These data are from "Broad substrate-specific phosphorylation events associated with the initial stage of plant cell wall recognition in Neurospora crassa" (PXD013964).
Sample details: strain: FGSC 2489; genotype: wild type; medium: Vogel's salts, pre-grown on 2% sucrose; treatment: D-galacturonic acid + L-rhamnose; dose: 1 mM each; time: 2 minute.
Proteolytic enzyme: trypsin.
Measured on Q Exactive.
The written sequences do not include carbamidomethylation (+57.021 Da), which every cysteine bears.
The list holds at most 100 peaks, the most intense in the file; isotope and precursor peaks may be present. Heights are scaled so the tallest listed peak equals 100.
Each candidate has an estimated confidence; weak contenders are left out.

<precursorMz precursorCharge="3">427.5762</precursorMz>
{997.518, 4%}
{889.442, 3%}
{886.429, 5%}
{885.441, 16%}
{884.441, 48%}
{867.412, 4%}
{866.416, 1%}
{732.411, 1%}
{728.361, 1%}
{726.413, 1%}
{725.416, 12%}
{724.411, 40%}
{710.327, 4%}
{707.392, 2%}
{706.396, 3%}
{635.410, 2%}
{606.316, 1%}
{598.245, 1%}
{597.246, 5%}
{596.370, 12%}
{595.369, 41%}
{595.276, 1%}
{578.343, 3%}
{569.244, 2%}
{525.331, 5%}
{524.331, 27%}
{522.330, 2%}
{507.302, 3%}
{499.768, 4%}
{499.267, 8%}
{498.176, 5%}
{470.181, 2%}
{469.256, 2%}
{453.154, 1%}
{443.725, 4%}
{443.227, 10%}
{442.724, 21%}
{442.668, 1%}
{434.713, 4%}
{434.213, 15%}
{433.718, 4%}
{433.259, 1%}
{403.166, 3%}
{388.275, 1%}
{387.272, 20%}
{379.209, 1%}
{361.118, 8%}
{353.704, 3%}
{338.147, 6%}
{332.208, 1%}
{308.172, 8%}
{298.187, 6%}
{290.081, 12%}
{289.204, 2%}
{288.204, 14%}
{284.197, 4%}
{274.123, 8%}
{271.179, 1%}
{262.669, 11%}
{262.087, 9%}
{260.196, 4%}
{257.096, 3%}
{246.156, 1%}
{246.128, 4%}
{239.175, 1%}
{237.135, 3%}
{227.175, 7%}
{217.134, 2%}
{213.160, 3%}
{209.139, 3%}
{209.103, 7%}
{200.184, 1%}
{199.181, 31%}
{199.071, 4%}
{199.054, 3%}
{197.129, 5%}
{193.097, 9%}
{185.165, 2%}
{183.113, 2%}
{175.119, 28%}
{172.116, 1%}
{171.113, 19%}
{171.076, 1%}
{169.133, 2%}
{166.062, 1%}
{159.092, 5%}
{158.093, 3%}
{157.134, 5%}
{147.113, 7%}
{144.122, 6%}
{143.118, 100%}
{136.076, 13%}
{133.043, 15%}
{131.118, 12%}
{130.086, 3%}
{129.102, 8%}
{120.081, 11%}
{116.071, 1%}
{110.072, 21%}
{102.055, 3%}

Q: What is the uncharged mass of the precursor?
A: The m/z less the proton mass (1.00728), all multiplied by 3, is 1279.707 Da.

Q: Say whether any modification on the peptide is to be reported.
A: No, none.

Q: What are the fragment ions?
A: y1 +R = 175.119 | y2 +L = 288.204 | y3 +V = 387.272 | y4 +H = 524.331 | y4++ = 262.669 | y5 +A = 595.369 | y5++ = 298.187 | y6 +E = 724.411 | y7 +C = 884.441 | y7++ = 442.724 | y8 +L = 997.518 | y8++ = 499.267 | b2 +GL = 171.113 | b3 +L = 284.197 | y1-NH3 = 158.093 | y2-NH3 = 271.179 | y4-NH3 = 507.302 | y5-NH3 = 578.343 | y6-H2O = 706.396 | y6-H2O++ = 353.704 | y7-NH3 = 867.412 | y7-H2O++ = 433.718 | y7-NH3++ = 434.213 | a2 = 143.118 | int(VL-CO) = 185.165 | int(LL-CO) = 199.181 | int(AH) = 209.103 | int(HV-CO) = 209.139 | int(VL) = 213.160 | int(LL) = 227.175 | int(HV) = 237.135 | int(LC-CO) = 246.128 | int(CE-CO) = 262.087 | int(LC) = 274.123 | int(CE) = 290.081 | int(AHV) = 308.172 | int(EAH) = 338.147 | int(CEA) = 361.118 | int(LCE) = 403.166 | int(CEAH) = 498.176 | E immonium = 102.055 | H immonium = 110.072 | C(cam) immonium = 133.043 | a2 M+1 = 144.122 | b2 M+1 = 172.116 | int(LL-CO) M+1 = 200.184 | y3 M+1 = 388.275 | y7-NH3++ M+1 = 434.713 | y7++ M+1 = 443.227 | y7++ M+2 = 443.725 | y8++ M+1 = 499.768 | y4 M+1 = 525.331 | y5 M+1 = 596.370 | y6 M+1 = 725.416 | y6 M+2 = 726.413 | y7 M+1 = 885.441

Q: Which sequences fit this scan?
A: GLLLCEAHVLR
Assignment confidence: 99%
Alternative assignments: none close